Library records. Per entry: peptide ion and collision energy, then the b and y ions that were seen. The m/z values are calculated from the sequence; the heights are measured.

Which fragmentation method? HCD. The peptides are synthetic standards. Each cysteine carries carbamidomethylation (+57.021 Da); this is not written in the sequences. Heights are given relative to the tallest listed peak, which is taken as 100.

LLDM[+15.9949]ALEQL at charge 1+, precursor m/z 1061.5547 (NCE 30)
132.10 2 y1
227.18 8 b2
260.16 10 y2
342.20 34 b3
489.24 28 b4
560.27 100 b5
673.36 26 b6
802.40 14 b7
930.46 8 b8

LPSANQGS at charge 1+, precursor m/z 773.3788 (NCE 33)
211.14 39 b2
291.13 24 y3
298.18 42 b3
369.21 38 b4
405.17 28 y4
476.21 11 y5
483.26 91 b5
611.31 75 b6
660.29 100 y7
668.34 19 b7

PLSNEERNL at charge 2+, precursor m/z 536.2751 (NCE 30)
132.10 4 y1
211.14 28 b2
298.18 7 b3
402.25 3 y3
412.22 2 b4
470.73 8 b8++
531.29 10 y4
541.26 3 b5
660.33 7 y5
774.37 15 y6
861.41 100 y7
974.49 32 y8

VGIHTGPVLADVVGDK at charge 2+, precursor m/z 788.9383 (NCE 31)
147.11 24 y1
157.10 7 b2
262.14 8 y2
319.16 49 y3
407.24 41 b4
418.23 31 y4
508.29 36 b5
517.30 36 y5
530.79 10 b11++
565.31 12 b6
654.35 79 y13++
703.36 12 y7
739.40 10 y15++
816.45 12 y8
874.51 10 b9
1012.57 48 y10
1060.58 35 b11
1069.59 100 y11
1159.65 23 b12
1170.64 86 y12
1258.72 10 b13

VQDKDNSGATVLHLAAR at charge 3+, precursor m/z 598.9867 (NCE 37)
175.12 22 y1
228.13 20 b2
246.16 9 y2
284.17 44 y5++
317.19 36 y3
340.71 13 y6++
343.16 7 b3
390.25 4 y7++
422.69 2 b8++
430.28 72 y4
440.77 6 y8++
458.21 2 b9++
476.29 2 y9++
504.80 5 y10++
508.74 4 b10++
548.32 5 y11++
567.34 100 y5
586.28 4 b5
605.34 3 y12++
662.85 5 y13++
680.42 75 y6
700.33 3 b6
726.90 7 y14++
775.40 2 b15++
779.49 24 y7
784.41 6 y15++
787.36 2 b7
844.38 3 b8
880.54 25 y8
951.57 8 y9
1008.59 14 y10
1016.46 5 b10
1095.63 8 y11
1115.53 2 b11
1209.67 5 y12
1228.62 1 b12
1324.70 5 y13

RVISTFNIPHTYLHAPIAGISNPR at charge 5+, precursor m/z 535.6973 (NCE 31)
136.59 2 y2++
175.12 16 y1
237.13 7 y4++
256.18 3 b2
272.17 40 y2
293.67 1 y5++
369.26 5 b3
386.21 22 y3
409.73 2 b7++
456.29 3 b4
462.77 5 y9++
473.25 100 y4
557.34 10 b5
560.64 35 b14+++
581.98 2 y16+++
583.33 3 b10++
584.32 40 b15+++
616.67 17 b16+++
623.36 4 y12++
643.35 13 y6
654.36 16 b17+++
678.04 8 b18+++
697.05 17 b19+++
704.41 4 b6
714.39 9 y7
715.38 9 b12++
740.40 3 y20+++
771.92 25 b13++
818.45 12 b7
827.47 4 y8
840.45 13 b14++
872.47 5 y16++
875.97 23 b15++
924.53 7 y9
931.54 8 b8
995.56 2 y10
1045.07 3 b19++

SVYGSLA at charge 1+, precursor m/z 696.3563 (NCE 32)
187.11 100 b2
203.14 67 y2
290.17 24 y3
347.19 17 y4
350.17 45 b3
407.19 43 b4
494.22 33 b5
510.26 60 y5
607.31 7 b6

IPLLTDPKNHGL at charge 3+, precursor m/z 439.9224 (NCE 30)
132.10 2 y1
189.12 5 y2
211.14 29 b2
324.23 13 b3
326.18 4 y3
333.19 100 y6++
437.31 2 b4
441.23 6 y8++
497.77 8 y9++
554.31 7 y10++
568.32 8 y5
593.83 2 b11++
602.84 11 y11++
653.39 7 b6
665.37 16 y6
780.40 2 y7
881.45 4 y8
994.53 5 y9
1107.62 2 y10

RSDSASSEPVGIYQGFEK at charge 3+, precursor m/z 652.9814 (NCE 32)
147.11 9 y1
359.17 6 b3
410.68 2 b8++
423.22 3 y3
446.20 6 b4
459.20 2 b9++
480.25 18 y4
517.24 8 b5
537.25 2 b11++
569.30 19 y10++
604.27 15 b6
608.30 12 y5
691.30 21 b7
771.37 39 y6
820.34 100 b8
841.39 2 b16++
884.45 8 y7
941.47 67 y8
1016.46 3 b10
1040.54 14 y9
1073.49 15 b11
1137.59 24 y10